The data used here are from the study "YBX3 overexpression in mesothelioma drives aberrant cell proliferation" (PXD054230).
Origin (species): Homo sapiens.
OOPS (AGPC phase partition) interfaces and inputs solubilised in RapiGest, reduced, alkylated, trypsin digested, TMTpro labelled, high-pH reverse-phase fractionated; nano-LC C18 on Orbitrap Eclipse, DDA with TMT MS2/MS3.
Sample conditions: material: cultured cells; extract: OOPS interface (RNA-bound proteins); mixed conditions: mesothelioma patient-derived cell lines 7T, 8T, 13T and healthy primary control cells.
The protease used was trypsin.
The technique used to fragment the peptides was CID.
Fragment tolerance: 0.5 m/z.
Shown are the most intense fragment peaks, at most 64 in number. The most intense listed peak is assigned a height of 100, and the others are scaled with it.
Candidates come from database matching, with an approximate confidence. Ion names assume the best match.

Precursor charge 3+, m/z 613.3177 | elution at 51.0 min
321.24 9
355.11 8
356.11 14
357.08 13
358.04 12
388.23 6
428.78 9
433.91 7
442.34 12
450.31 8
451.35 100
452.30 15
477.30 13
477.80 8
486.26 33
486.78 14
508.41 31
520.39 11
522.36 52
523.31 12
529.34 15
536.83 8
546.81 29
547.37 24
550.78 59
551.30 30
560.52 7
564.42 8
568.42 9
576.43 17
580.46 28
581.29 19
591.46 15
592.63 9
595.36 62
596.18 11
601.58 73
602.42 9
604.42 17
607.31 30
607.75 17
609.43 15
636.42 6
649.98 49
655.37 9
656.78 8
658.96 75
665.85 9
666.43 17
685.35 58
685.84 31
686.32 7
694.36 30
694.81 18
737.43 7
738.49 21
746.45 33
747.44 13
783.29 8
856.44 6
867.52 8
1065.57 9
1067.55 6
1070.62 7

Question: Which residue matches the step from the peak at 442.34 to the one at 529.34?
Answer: Delta = 87.00; match: serine (S) (residue mass 87.03).

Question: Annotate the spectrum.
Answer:
451.35	y1
522.36	y2
609.43	y3
738.49	y4
867.52	y5
655.37	y9++
442.34	b1
529.34	b2
856.44	b5
428.78	b5++
486.26	b6++
550.78	b7++
658.96	b9++
694.36	b10++
591.46	y3-H2O
477.30	b6-H2O++
649.98	b9-H2O++
685.35	b10-H2O++
452.30	y1 iso1
523.31	y2 iso1

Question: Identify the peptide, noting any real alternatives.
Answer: [+304.2071]-HSPTEDEESAK[+304.2071] (99%)

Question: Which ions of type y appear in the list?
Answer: y1, y2, y3, y4, y5 and y9.

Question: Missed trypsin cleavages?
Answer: Count: 0.

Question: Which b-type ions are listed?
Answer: b1, b2, b5, b6, b7, b9 and b10.

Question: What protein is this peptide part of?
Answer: Microtubule-associated protein 1B (MAP1B, P46821), residues 969 to 979.